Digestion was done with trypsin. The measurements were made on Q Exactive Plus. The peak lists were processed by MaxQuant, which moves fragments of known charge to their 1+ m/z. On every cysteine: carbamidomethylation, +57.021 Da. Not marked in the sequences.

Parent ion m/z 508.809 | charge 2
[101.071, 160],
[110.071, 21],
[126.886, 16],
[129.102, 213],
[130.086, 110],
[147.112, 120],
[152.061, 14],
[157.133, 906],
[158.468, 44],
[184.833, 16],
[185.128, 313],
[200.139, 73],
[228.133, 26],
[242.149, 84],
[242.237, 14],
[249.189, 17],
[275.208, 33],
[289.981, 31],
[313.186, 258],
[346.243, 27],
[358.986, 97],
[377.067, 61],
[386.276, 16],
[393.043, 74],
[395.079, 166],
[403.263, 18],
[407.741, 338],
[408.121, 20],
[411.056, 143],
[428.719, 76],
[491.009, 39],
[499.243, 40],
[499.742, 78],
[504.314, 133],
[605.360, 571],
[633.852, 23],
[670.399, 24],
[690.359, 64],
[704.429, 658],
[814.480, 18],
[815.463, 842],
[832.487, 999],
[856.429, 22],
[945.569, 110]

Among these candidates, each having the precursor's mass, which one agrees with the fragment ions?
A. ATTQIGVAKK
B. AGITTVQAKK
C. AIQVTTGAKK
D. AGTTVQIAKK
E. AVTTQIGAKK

C
Number of matched b and y ions: 4 for A, 5 for B, 11 for C, 4 for D and 5 for E.

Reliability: very high
Fragment matches: [(101.071, "immonium Q"), (129.102, "y1-H2O"), (130.086, "y1-NH3"), (147.112, "y1"), (157.133, "a2"), (185.128, "b2"), (200.139, "AK internal"), (228.133, "QV internal"), (242.149, "IQ internal"), (275.208, "y2"), (313.186, "b3"), (346.243, "y3"), (403.263, "y4"), (407.741, "y8-H2O++"), (504.314, "y5"), (605.360, "y6"), (704.429, "y7"), (814.480, "y8-H2O"), (815.463, "y8-NH3"), (832.487, "y8"), (945.569, "y9")]